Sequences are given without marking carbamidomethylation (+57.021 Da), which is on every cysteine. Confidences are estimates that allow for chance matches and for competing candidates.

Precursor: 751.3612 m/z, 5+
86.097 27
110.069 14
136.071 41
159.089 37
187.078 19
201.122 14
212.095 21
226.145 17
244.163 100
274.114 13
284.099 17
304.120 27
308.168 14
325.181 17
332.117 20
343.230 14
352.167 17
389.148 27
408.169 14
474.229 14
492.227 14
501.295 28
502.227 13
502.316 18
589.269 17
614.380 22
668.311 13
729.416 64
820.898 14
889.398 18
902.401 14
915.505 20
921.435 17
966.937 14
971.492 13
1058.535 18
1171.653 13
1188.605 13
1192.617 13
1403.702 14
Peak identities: 86.097 -> immonium L/I; 110.069 -> immonium H; 136.071 -> immonium Y; 159.089 -> immonium W; 201.122 -> int LS; 244.163 -> y2; 274.114 -> int SW; 308.168 -> int GHL; 325.181 -> int PNL; 332.117 -> b3-H2O; 343.230 -> y3; 389.148 -> b4-H2O; 501.295 -> y5; 502.227 -> b5-H2O; 589.269 -> b6-H2O; 614.380 -> y6; 729.416 -> y7; 889.398 -> b8-H2O; 915.505 -> y8; 1188.605 -> y10
Potential peptides:
- EGYGLSWNPNLSGHLLSASDDHTICLWDISAVPK (confidence 60%)

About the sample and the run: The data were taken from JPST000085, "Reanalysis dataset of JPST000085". Derived from Homo sapiens. iPSC (585A1) protein digest analysed without prefractionation on a 2-m monolithic silica C18 capillary column, TripleTOF 5600; searched with ProteinPilot, X!Tandem and Comet against UniProt/Swiss-Prot human, 1% FDR. Sample conditions: strain: 585A1 induced pluripotent stem cell line; material: cells. Digestion enzyme: trypsin. Data acquired on TripleTOF 5600.